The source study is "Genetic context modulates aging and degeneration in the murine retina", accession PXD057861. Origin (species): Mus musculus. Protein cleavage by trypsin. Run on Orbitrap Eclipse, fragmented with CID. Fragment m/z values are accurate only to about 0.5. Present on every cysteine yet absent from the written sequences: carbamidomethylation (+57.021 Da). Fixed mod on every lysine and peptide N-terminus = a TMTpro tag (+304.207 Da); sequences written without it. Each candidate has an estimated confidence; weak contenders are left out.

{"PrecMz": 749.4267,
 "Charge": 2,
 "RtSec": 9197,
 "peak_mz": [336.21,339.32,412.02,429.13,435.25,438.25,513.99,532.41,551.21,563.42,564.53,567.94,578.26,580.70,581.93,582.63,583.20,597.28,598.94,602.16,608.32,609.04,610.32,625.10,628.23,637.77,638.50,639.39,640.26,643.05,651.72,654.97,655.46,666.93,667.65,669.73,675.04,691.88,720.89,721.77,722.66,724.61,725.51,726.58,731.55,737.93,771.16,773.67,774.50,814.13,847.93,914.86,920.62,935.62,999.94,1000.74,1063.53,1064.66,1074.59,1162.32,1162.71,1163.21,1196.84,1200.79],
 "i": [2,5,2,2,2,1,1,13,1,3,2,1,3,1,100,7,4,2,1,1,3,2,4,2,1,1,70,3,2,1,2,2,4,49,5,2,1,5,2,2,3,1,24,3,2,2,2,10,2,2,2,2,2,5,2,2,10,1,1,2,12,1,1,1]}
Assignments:
435.25 y4
563.42 y5 +Q
773.67 y7 +PL
920.62 y8 +F
725.51 b4
935.62 b6 +PL
1063.53 b7 +Q
1162.71 b8 +V
726.58 b4 M+1
774.50 y7 M+1
1064.66 b7 M+1
Suggested sequence: AAMFPLQVLGF, 0.85
Chemical formula: C66[13C]7H113N13[15N]2O16S; Theoretical neutral mass: 1496.8386 Da; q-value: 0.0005; Source protein: Pyridoxal kinase (Pdxk, Q8K183); Taxon: Mus musculus; Measured neutral mass: 1496.839 Da; Specificity: one end was not made by the enzyme